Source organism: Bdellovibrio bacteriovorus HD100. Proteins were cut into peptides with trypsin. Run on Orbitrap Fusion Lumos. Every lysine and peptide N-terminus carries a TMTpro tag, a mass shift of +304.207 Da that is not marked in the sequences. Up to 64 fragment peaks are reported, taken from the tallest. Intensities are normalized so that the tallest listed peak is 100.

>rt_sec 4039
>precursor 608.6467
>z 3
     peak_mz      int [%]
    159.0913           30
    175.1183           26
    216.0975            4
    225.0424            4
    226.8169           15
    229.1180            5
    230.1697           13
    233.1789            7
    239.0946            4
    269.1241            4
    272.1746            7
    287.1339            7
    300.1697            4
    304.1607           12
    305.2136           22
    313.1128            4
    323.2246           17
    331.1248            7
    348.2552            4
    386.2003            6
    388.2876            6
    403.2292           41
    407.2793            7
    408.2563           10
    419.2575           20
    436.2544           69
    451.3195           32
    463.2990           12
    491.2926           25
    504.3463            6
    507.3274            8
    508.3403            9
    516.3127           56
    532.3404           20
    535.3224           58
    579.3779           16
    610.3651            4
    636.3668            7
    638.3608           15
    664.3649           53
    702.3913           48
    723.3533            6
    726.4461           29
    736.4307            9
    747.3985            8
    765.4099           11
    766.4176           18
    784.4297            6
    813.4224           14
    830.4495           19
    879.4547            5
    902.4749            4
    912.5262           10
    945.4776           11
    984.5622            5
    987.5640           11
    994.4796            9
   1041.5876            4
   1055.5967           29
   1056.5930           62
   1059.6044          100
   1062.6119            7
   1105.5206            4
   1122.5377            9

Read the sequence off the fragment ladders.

The precursor is at m/z 608.6467, its charge is 3+, and its neutral mass is 1822.918 Da.

y series (read from the C-terminus; start 19.018, water plus a proton):
y1 175.1183: +156.1005 = R
y2 304.1607: +129.0424 = E
y3 403.2292: +99.0685 = V
y4 516.3127: +113.0835 = L/I
y5 702.3913: +186.0786 = W
y6 830.4495: +128.0582 = Q
y7 945.4776: +115.0281 = D
Step from the last y ion to MH+: 878.45 = a gap, not read here

b ladder, read from the N-terminal end, beginning with a proton (1.007):
b1 436.2544: +435.2471 = M with the terminal +304.21
b2 535.3224: +99.0680 = V
b3 664.3649: +129.0425 = E
b4 765.4099: +101.0450 = T
b5 879.4547: +114.0448 = N
b6 994.4796: +115.0249 = D
b7 1122.5377: +128.0581 = Q

Match: MVETNDQWIVER, calculated mass 1822.921 Da. The mass differences alone cannot distinguish L from I.

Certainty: 99%
Identified fragments: Imm-W 159.0913, y1 175.1183, int(TN) 216.0975, int(VE) 229.1180, int(WI-CO) 272.1746, y2-NH3 287.1339, int(WI) 300.1697, y2 304.1607, whole tag 305.2136, int(TND-H2O) 313.1128, int(TND) 331.1248, y3-NH3 386.2003, y3 403.2292, a1 408.2563, b1 436.2544, a2 507.3274, y4 516.3127, b2 535.3224, a3 636.3668, b3 664.3649, y5 702.3913, b4-H2O 747.3985, b4 765.4099, y6-NH3 813.4224, y6 830.4495, b5 879.4547, y7 945.4776, b6 994.4796, b7-NH3 1105.5206, b7 1122.5377